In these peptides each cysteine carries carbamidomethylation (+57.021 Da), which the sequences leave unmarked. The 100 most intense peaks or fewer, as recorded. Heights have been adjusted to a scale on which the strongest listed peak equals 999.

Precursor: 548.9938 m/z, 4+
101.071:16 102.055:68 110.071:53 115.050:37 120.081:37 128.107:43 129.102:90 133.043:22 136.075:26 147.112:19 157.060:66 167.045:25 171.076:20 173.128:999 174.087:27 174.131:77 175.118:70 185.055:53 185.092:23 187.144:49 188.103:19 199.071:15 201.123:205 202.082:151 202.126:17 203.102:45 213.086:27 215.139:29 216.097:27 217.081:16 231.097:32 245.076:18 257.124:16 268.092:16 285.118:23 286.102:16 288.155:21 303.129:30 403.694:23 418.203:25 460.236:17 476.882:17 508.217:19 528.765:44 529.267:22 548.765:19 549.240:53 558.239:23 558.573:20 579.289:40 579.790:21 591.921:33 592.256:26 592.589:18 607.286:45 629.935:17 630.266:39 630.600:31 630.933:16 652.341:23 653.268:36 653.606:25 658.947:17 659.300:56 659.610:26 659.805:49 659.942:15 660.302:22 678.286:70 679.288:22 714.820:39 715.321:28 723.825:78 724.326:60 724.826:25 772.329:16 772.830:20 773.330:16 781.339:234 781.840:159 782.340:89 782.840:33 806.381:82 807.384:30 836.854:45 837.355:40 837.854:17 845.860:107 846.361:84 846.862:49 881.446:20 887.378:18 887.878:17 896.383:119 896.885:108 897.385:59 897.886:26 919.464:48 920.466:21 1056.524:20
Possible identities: {"SLSNTEDECTHLKEMNER": "confident, 99%"}
Theoretical neutral mass: 2191.9474 Da | Organism: Homo sapiens | Neutral mass: 2191.946 Da
Matched peaks: 175.118 y1 | 418.203 y3 | 678.286 y5 | 806.381 y6 | 403.694 y6(2+) | 919.464 y7 | 460.236 y7(2+) | 1056.524 y8 | 528.765 y8(2+) | 579.289 y9(2+) | 659.300 y10(2+) | 723.825 y11(2+) | 781.339 y12(2+) | 845.860 y13(2+) | 896.383 y14(2+) | 201.123 b2 | 288.155 b3 | 714.820 y11-H2O(2+) | 772.329 y12-H2O(2+) | 772.830 y12-NH3(2+) | 836.854 y13-H2O(2+) | 887.378 y14-H2O(2+) | 173.128 a2 | 174.087 internal SN-CO | 188.103 internal NT-CO | 202.082 internal SN | 203.102 internal TE-CO | 213.086 internal TE-H2O | 216.097 internal NT | 217.081 internal ED-CO | 231.097 internal TE | 245.076 internal ED | 285.118 internal SNT-H2O | 303.129 internal SNT | 102.055 immonium E | 110.071 immonium H | 133.043 immonium C(cam) | 174.131 a2 13C | 202.126 b2 13C | 529.267 y8(2+) 13C | 579.790 y9(2+) 13C | 659.805 y10(2+) 13C | 660.302 y10(2+) 13C2 | 679.288 y5 13C | 715.321 y11-H2O(2+) 13C | 724.326 y11(2+) 13C | 724.826 y11(2+) 13C2 | 773.330 y12-NH3(2+) 13C | 781.840 y12(2+) 13C | 782.340 y12(2+) 13C2 | 782.840 y12(2+) 13C3 | 807.384 y6 13C | 837.355 y13-H2O(2+) 13C | 837.854 y13-H2O(2+) 13C2 | 846.361 y13(2+) 13C | 846.862 y13(2+) 13C2 | 887.878 y14-H2O(2+) 13C | 896.885 y14(2+) 13C | 897.385 y14(2+) 13C2 | 897.886 y14(2+) 13C3 | 920.466 y7 13C

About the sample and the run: Sample: Homo sapiens. The sample: method: strong cation exchange fractionation; extract: strong cation exchange peptide fraction; fraction: SCX fraction 5. Proteins were cut into peptides with trypsin. How were the ions fragmented? By HCD.